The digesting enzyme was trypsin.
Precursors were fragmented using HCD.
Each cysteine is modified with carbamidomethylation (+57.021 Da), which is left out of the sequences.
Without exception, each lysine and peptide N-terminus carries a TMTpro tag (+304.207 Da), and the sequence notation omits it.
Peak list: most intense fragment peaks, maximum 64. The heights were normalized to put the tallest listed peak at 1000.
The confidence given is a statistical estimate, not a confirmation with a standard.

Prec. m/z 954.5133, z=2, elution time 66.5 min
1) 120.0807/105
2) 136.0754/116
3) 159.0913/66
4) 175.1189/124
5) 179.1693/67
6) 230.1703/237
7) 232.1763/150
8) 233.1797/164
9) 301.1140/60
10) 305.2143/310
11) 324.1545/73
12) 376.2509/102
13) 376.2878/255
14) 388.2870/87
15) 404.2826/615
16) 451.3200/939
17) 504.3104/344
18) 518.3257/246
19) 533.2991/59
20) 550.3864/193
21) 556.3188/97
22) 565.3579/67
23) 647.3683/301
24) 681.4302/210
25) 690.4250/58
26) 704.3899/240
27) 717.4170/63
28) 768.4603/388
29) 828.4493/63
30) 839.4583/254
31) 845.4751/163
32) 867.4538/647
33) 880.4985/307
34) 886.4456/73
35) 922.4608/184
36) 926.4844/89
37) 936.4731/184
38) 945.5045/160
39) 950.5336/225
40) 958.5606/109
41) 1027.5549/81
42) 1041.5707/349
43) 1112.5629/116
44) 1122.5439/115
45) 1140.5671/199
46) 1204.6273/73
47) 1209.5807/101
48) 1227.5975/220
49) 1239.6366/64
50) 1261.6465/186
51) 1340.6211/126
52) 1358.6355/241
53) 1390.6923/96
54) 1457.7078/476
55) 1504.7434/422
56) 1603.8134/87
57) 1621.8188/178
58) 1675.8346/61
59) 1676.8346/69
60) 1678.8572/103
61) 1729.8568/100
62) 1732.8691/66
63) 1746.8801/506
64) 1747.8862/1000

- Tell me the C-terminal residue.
  K (lysine).

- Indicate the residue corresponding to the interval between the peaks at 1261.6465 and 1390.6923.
  Spacing 129.0458 -> glutamate (E), residue mass 129.0426.

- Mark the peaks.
  451.3200 y1+ +K; 550.3864 y2+ +V; 681.4302 y3+ +M; 768.4603 y4+ +S; 1041.5707 y6+ +SW; 1204.6273 y7+ +Y; 1261.6465 y8+ +G; 1390.6923 y9+ +E; 1504.7434 y10+ +N; 404.2826 b1+ +V; 518.3257 b2+ +N; 647.3683 b3+ +E; 704.3899 b4+ +G; 867.4538 b5+ +Y; 1140.5671 b7+ +SW; 1227.5975 b8+ +S; 1358.6355 b9+ +M; 1457.7078 b10+ +V; 936.4731 b6-H2O+; 1122.5439 b7-H2O+; 1209.5807 b8-H2O+; 1340.6211 b9-H2O+; 376.2878 a1+; 839.4583 a5+; 1112.5629 a7+; 945.5045 parent-H2O++; 301.1140 int. NEG; 136.0754 immonium Y; 159.0913 immonium W; 305.2143 cleaved tag

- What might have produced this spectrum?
    VNEGYSWSMVK	99%

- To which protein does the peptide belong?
  Protein FAM151B (Fam151b, D3YUE4), residues 176 to 186.